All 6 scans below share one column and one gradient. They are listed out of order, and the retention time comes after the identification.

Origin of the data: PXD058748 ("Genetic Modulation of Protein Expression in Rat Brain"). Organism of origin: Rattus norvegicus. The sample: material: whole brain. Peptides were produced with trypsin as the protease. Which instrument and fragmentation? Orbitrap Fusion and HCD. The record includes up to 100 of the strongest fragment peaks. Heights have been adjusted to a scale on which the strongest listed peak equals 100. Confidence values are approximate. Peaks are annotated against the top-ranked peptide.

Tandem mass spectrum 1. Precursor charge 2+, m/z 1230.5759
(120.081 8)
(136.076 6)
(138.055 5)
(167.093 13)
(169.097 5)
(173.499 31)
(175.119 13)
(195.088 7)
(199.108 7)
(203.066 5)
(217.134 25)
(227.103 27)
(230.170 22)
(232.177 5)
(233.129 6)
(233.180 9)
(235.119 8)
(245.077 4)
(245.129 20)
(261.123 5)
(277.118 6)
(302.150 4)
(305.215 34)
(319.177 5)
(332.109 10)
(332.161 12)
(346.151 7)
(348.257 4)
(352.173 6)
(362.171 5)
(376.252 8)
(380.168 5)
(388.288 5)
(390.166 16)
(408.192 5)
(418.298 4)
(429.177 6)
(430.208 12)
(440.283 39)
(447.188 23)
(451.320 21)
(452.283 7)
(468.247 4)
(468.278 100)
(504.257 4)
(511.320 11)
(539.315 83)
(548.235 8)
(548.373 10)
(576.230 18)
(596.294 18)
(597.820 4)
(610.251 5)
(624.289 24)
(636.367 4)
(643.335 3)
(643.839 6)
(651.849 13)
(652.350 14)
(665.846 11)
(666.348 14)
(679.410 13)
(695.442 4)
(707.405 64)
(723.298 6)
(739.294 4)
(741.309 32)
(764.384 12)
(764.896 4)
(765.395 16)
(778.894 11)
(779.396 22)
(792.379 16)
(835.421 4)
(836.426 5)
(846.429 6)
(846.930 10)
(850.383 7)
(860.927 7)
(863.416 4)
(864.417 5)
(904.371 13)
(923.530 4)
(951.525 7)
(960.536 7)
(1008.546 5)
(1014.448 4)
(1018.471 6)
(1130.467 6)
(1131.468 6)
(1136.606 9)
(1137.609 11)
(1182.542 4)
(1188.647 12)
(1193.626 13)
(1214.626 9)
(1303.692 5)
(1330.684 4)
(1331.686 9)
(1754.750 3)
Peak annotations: 120.081: imm(F), 136.076: imm(Y), 277.118: y2-H2O, 302.150: internal PFG, 305.215: intact tag, 332.109: internal SDE, 332.161: internal PFS, 380.168: internal GQGH, 390.166: internal PEY, 408.192: internal YPF, 430.208: internal PFGQ, 440.283: a1, 447.188: internal PFSD, 468.278: b1, 511.320: a2, 539.315: b2, 576.230: internal PFSDE, 624.289: internal PFGQGH, 636.367: b3, 665.846: b10++, 666.348: b10++ isotope, 679.410: a4, 707.405: b4, 723.298: y6-H2O, 741.309: y6, 778.894: b12++, 904.371: y7, 923.530: a6, 951.525: b6, 1008.546: b7, 1130.467: y9, 1131.468: y9 isotope, 1136.606: b8, 1137.609: b8 isotope, 1193.626: b9, 1330.684: b10
Candidate: [TMTpro]-YAPAPFGQGHPEYPFSDEF
Estimated confidence: 99%
Retention time: 91.9 min

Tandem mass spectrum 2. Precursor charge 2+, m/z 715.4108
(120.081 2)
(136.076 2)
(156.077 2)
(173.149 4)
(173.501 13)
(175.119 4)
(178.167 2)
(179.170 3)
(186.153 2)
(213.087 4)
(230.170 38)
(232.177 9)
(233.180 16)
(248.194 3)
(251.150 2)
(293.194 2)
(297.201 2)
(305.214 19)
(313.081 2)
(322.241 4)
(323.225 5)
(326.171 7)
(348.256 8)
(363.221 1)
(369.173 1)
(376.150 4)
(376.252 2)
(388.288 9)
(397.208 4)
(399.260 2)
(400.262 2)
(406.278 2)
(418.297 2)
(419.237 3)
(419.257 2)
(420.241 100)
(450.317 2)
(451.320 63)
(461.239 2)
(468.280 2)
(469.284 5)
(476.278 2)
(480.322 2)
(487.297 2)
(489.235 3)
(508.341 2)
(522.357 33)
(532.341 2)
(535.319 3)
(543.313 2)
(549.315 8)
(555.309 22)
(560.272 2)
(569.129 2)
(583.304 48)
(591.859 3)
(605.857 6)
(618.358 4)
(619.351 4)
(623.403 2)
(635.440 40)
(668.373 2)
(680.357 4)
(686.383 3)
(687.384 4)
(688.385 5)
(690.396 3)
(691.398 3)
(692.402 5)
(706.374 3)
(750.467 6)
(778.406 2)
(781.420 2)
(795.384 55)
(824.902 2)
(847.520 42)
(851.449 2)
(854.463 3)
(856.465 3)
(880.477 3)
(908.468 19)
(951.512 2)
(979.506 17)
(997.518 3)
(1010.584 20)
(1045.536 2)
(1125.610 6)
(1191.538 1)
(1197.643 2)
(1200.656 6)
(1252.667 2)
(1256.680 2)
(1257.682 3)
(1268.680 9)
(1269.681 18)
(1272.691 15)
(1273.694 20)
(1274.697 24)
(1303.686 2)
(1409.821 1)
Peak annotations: 136.076: imm(Y), 213.087: internal PD, 305.214: intact tag, 326.171: internal PDL, 376.150: internal YPD, 397.208: internal PDLA, 420.241: b1, 451.320: y1, 489.235: internal YPDL, 522.357: y2, 555.309: a2, 583.304: b2, 635.440: y3, 680.357: b3, 750.467: y4, 795.384: b4, 847.520: y5, 880.477: a5, 908.468: b5, 951.512: a6, 979.506: b6, 1010.584: y6
Candidate: [TMTpro]-DYPDLAK[TMTpro]
Estimated confidence: 99%
Retention time: 46.2 min

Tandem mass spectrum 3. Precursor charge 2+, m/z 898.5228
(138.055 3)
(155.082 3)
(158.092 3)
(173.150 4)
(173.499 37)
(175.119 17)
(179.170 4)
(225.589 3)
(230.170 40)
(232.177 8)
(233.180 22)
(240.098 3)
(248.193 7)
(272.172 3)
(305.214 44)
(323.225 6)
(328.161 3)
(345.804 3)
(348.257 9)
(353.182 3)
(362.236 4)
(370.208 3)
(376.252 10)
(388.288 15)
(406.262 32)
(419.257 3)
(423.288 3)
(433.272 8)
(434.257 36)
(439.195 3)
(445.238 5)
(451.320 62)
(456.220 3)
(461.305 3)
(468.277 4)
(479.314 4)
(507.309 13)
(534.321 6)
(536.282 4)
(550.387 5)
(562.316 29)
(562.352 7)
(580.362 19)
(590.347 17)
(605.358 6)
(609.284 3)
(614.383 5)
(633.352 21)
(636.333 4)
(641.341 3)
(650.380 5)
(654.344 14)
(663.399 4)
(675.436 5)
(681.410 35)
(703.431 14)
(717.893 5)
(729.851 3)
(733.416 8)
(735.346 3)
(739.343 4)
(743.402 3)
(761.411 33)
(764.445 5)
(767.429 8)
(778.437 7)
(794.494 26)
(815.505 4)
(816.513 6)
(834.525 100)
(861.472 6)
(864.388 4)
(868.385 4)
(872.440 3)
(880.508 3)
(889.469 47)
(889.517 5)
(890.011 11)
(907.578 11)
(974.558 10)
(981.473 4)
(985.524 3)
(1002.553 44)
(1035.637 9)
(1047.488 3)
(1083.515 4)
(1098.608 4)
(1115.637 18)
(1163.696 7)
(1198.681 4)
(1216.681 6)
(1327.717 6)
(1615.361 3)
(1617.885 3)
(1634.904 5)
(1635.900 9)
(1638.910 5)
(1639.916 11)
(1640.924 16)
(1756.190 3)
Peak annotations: 305.214: intact tag, 328.161: internal QAQ, 370.208: internal QQI, 406.262: a1, 434.257: b1, 451.320: y1, 456.220: internal QAQQ, 534.321: a2, 562.316: b2, 562.352: y2-H2O, 580.362: y2, 605.358: a3, 633.352: b3, 663.399: y3-H2O, 681.410: y3, 733.416: a4, 743.402: b4-H2O, 761.411: b4, 794.494: y4, 861.472: a5, 872.440: b5-NH3, 889.469: b5, 889.517: p-H2O++, 890.011: p-NH3++, 907.578: y5, 974.558: a6, 985.524: b6-NH3, 1002.553: b6, 1035.637: y6, 1098.608: b7-NH3, 1115.637: b7, 1163.696: y7, 1198.681: b8-H2O, 1216.681: b8, 1327.717: b9-H2O
Candidate: [TMTpro]-EQAQQILTEK[TMTpro]
Estimated confidence: 99%
Retention time: 51.2 min

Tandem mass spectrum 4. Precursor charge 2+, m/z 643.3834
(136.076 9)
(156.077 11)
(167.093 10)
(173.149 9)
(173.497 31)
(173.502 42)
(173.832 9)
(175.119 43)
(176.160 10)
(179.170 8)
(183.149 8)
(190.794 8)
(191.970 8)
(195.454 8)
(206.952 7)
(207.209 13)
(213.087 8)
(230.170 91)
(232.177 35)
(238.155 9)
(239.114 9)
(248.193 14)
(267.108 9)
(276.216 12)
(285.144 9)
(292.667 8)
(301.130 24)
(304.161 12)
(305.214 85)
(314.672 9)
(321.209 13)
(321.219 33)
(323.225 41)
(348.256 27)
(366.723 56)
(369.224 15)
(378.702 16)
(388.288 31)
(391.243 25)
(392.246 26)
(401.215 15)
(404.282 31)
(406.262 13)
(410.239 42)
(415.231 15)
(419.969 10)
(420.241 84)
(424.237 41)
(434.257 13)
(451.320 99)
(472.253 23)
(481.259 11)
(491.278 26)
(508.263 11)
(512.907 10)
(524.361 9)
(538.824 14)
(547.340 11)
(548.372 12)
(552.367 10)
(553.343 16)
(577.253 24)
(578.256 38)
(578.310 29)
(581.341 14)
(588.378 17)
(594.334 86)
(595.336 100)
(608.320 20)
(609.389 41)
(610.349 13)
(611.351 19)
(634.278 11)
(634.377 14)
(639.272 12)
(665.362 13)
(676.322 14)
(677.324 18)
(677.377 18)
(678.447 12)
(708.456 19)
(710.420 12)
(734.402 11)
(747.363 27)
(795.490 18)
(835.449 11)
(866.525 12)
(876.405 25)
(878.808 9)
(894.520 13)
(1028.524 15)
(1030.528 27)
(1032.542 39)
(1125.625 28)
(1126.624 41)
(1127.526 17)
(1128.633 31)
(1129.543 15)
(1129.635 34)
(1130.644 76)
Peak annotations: 305.214: intact tag, 392.246: a1, 420.241: b1, 451.320: y1, 491.278: b2, 552.367: y2, 578.310: b3, 609.389: y3, 634.377: p-H2O++, 677.377: b4, 708.456: y4, 734.402: b5, 795.490: y5, 835.449: b6, 866.525: y6
Candidate: [TMTpro]-DASVGTK[TMTpro]
Estimated confidence: 99%
Retention time: 19.5 min

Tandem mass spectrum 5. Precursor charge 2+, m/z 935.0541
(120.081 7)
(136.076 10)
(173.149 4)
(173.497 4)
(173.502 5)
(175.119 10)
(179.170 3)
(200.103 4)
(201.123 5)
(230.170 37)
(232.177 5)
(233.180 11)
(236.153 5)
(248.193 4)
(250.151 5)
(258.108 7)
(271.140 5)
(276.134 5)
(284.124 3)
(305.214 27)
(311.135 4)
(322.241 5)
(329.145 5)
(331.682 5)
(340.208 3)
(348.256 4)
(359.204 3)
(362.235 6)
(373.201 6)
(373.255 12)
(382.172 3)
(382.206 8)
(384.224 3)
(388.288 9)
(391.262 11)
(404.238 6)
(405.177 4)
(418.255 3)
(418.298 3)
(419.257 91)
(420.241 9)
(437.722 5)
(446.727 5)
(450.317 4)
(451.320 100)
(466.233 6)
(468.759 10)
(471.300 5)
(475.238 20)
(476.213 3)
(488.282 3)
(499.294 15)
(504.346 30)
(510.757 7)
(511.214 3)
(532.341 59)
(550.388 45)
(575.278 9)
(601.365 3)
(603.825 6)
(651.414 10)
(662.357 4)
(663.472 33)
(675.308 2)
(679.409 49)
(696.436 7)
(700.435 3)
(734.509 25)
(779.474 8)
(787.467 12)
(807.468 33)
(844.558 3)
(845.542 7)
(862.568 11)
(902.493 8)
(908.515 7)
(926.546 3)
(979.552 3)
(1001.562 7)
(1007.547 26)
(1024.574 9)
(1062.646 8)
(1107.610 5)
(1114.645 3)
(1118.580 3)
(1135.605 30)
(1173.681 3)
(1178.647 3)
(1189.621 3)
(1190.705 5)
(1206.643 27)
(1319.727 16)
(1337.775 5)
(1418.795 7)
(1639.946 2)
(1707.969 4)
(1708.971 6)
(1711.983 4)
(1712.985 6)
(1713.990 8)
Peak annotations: 120.081: imm(F), 200.103: internal AQ, 258.108: internal QE, 271.140: internal AQA, 276.134: internal FQ, 305.214: intact tag, 311.135: internal QEA-H2O, 329.145: internal QEA, 384.224: internal AQAL, 391.262: a1, 405.177: internal FQE, 419.257: b1, 451.320: y1, 476.213: internal FQEA, 504.346: a2, 532.341: b2, 550.388: y2, 651.414: a3, 663.472: y3, 679.409: b3, 734.509: y4, 779.474: a4, 807.468: b4, 845.542: y5-NH3, 862.568: y5, 926.546: p-NH3++, 979.552: a6, 1007.547: b6, 1062.646: y7, 1107.610: a7, 1118.580: b7-NH3, 1135.605: b7, 1173.681: y8-NH3, 1178.647: a8, 1189.621: b8-NH3, 1190.705: y8, 1206.643: b8, 1319.727: b9, 1337.775: y9, 1418.795: b10
Candidate: [TMTpro]-NIFQEAQALVK[TMTpro]
Estimated confidence: 99%
Retention time: 94.0 min

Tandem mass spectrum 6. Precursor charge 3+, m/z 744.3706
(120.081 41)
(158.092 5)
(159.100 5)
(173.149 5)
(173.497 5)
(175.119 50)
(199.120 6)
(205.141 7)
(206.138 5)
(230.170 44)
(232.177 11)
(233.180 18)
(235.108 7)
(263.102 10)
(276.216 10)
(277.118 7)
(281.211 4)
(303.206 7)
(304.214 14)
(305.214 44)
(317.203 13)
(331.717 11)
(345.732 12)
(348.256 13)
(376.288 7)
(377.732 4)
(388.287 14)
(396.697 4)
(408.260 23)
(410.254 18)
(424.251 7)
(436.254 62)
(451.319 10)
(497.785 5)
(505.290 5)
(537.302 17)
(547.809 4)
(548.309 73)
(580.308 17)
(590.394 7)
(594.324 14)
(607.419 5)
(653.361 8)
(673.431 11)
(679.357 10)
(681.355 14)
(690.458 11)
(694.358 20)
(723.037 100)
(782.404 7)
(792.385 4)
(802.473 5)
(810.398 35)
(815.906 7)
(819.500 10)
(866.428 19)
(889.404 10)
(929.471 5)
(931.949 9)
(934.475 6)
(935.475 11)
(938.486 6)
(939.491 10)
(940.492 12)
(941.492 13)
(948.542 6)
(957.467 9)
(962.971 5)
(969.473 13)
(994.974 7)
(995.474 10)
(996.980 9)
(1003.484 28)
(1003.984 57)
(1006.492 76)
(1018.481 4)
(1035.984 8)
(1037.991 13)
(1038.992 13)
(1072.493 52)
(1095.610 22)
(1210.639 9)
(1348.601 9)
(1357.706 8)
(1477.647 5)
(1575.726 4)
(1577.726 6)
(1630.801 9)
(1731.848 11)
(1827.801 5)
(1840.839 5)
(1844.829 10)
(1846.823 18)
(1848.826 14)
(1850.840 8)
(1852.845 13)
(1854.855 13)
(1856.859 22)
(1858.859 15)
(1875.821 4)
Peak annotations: 120.081: imm(F), 158.092: y1-NH3, 175.119: y1, 304.214: y2++, 305.214: intact tag, 345.732: y3-CH4SO++, 377.732: y3++, 408.260: a1, 436.254: b1, 537.302: b2, 548.309: y6-CH4SO++, 580.308: y6++, 590.394: y2-NH3, 594.324: b3, 607.419: y2, 653.361: a4, 681.355: b4, 690.458: y3-CH4SO, 723.037: p-CH4SO+++, 782.404: a5, 792.385: b5-H2O, 810.398: b5, 819.500: y4-CH4SO, 929.471: a6, 948.542: y5-CH4SO, 957.467: b6, 1072.493: b7, 1095.610: y6-CH4SO, 1210.639: y7-CH4SO, 1348.601: b9, 1357.706: y8-CH4SO, 1477.647: b10, 1630.801: y11-CH4SO, 1731.848: y12-CH4SO
Candidate: [TMTpro]-MTGSEFDFEEM[Oxidation]K[TMTpro]R
Estimated confidence: 99%
Retention time: 55.8 min